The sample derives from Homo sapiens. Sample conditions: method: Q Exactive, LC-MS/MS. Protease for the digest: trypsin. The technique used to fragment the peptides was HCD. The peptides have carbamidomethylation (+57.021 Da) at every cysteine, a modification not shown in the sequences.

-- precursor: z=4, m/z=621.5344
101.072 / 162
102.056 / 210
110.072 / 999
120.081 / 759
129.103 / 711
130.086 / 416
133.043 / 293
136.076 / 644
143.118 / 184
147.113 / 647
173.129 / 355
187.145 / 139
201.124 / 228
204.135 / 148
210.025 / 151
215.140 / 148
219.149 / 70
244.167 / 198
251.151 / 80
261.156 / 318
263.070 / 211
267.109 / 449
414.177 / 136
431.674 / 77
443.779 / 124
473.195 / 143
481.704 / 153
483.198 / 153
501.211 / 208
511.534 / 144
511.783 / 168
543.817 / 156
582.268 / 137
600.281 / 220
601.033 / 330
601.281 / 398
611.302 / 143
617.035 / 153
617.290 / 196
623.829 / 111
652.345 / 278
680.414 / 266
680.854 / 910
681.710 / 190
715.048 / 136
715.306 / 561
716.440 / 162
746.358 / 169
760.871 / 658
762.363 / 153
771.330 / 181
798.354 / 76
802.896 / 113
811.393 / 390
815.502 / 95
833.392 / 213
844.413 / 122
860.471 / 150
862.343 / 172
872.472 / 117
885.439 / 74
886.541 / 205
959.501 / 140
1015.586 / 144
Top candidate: HEFSVDM[+15.9949]TCGGCAEAVSRVLNK (99%)
Modifications: oxidation on M7
Chemical formula: C101H163N31O36S3
Theoretical neutral mass: 2482.1039 Da
Error: +1.8 ppm
Organism: Homo sapiens
Neutral mass: 2482.108 Da
Stretches of unproven order: H1-E2, S17-L20
Marked peaks: 102.056 imm. E; 110.072 imm. H; 120.081 imm. F; 129.103 y1-H2O; 130.086 y1-NH3; 133.043 imm. C(cam); 147.113 y1; 261.156 y2; 263.070 internal DM[+15.9949]; 267.109 b2; 414.177 b3; 431.674 b7++; 443.779 y8++; 473.195 b8-H2O++; 483.198 b4-H2O; 501.211 b4; 543.817 y10++; 582.268 b5-H2O; 600.281 b5; 617.035 prec-H2O++++; 617.290 prec-H2O++++ M+1; 623.829 y11++; 652.345 y12++; 680.854 y13++; 715.306 b6; 716.440 y6; 760.871 y14++; 811.393 y15++; 815.502 y7; 862.343 b7; 886.541 y8; 1015.586 y9